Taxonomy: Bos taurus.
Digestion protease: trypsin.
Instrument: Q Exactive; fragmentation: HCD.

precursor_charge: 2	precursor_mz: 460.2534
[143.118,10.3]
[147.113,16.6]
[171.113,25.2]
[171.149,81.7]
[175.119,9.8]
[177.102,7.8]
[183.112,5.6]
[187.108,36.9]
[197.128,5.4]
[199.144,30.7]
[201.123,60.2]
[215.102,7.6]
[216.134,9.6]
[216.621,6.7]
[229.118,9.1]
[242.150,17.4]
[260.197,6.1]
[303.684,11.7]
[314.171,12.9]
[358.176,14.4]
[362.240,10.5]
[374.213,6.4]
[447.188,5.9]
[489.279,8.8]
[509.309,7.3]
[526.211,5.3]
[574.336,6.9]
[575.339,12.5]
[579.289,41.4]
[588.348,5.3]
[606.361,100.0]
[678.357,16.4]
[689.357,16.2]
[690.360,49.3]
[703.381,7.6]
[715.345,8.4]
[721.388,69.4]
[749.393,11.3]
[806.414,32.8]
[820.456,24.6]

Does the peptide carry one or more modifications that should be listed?
No, none.

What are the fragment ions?
147.113: y1, 579.289: y6, 678.357: y7, 749.393: y8, 806.414: y9, 171.113: b2, 242.150: b3, 143.118: a2

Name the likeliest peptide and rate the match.
LGAVGGNGFK [almost certain, 99%]